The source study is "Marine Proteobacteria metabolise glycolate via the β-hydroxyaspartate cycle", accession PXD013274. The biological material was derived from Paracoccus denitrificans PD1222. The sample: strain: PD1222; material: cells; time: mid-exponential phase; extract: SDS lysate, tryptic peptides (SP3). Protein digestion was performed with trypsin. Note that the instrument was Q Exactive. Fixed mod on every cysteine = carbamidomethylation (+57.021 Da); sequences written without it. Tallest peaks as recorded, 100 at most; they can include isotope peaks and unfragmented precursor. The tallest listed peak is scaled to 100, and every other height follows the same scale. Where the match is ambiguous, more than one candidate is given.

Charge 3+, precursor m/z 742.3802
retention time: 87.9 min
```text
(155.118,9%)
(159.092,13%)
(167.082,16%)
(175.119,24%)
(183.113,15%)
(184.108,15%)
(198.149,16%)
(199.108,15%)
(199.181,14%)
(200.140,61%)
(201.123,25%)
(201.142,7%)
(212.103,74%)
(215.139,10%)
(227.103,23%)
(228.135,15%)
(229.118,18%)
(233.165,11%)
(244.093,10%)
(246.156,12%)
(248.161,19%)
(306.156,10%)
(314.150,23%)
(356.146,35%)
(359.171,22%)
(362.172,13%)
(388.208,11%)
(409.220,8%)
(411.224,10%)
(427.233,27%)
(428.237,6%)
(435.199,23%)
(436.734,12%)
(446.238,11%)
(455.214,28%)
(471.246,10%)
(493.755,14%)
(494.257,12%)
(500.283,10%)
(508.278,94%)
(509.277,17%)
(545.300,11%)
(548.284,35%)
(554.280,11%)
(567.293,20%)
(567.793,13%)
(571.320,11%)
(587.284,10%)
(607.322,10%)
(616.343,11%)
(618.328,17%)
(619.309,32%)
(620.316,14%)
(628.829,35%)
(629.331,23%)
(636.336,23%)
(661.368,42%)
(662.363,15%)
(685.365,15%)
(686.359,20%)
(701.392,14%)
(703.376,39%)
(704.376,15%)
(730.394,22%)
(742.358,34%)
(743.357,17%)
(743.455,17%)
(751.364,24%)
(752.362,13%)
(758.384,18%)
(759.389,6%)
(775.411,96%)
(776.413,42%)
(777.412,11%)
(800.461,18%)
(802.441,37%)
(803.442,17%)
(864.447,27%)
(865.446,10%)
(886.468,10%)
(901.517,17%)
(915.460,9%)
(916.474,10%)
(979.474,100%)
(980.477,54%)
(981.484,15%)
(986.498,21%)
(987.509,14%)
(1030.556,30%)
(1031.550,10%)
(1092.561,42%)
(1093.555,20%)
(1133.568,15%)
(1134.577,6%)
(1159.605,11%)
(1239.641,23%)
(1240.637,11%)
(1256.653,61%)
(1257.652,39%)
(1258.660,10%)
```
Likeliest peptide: PAHELLNPNFIDLDQPYTK
How sure: high
Modified residues: none
Calculated monoisotopic mass: 2224.1164 Da
Cleavages seen: 15 of 18
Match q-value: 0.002
From protein: Nucleotidyl transferase AbiEii/AbiGii toxin family protein (Pden_1964, A1B3G2)
Location: 195-213
Organism: Paracoccus denitrificans
Order not fixed by the main ion series: P1-H3, T18-K19
Annotation: 248.161: y2, 411.224: y3, 508.278: y4, 636.336: y5, 751.364: y6, 864.447: y7, 979.474: y8, 1092.561: y9, 306.156: b3, 435.199: b4, 548.284: b5, 661.368: b6, 775.411: b7, 388.208: b7^2, 436.734: b8^2, 986.498: b9, 493.755: b9^2, 1133.568: b10, 567.293: b10^2, 618.328: y5-18, 619.309: y5-17, 758.384: b7-17, 359.171: int PNF, 362.172: int PYT, 587.284: int PNFID, 494.257: b9^2 isotope, 509.277: y4 isotope, 567.793: b10^2 isotope, 620.316: y5-17 isotope, 752.362: y6 isotope, 759.389: b7-17 isotope, 776.413: b7 isotope, 777.412: b7 2nd isotope, 865.446: y7 isotope, 980.477: y8 isotope, 981.484: y8 2nd isotope, 987.509: b9 isotope, 1093.555: y9 isotope, 1134.577: b10 isotope